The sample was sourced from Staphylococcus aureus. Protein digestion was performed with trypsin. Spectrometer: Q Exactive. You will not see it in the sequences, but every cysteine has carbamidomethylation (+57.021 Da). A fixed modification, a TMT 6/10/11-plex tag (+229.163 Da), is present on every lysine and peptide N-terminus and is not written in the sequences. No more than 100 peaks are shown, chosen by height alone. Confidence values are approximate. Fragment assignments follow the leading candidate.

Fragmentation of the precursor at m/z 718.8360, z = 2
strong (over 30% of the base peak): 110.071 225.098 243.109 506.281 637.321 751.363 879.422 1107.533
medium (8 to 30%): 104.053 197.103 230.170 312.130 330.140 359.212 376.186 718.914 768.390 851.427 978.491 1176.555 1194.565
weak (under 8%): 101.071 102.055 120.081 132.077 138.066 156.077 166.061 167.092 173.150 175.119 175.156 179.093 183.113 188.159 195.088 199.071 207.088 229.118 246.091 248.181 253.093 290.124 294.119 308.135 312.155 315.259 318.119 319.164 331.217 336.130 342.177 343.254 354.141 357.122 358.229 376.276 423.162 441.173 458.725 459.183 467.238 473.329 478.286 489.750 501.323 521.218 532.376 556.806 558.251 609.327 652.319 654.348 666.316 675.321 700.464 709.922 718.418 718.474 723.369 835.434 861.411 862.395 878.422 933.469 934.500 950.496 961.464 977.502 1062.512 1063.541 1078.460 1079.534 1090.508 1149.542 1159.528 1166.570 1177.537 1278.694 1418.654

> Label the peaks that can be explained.
243.109 = y2 +HS, 330.140 = y3 +S, 459.183 = y4 +E, 558.251 = y5 +V, 1078.460 = y9, 359.212 = b1 +E, 506.281 = b2 +F, 637.321 = b3 +M, 751.363 = b4 +N, 879.422 = b5 +Q, 978.491 = b6 +V, 1107.533 = b7 +E, 1194.565 = b8 +S, 666.316 = b9++ +H, 225.098 = y2-H2O, 312.130 = y3-H2O, 441.173 = y4-H2O, 861.411 = b5-H2O, 862.395 = b5-NH3, 961.464 = b6-NH3, 1090.508 = b7-NH3, 1176.555 = b8-H2O, 1177.537 = b8-NH3, 331.217 = a1, 478.286 = a2, 609.327 = a3, 723.369 = a4, 851.427 = a5, 950.496 = a6, 1079.534 = a7, 1166.570 = a8, 229.118 = internal VE, 246.091 = internal MN, 336.130 = internal ESH-H2O, 342.177 = internal NQV, 354.141 = internal ESH, 521.218 = internal FMNQ, 101.071 = imm(Q), 102.055 = imm(E), 104.053 = imm(M), 110.071 = imm(H), 120.081 = imm(F), 230.170 = tag ion

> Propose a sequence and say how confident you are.
EFMNQVESHS
P(correct): 99%
Other candidates: n/a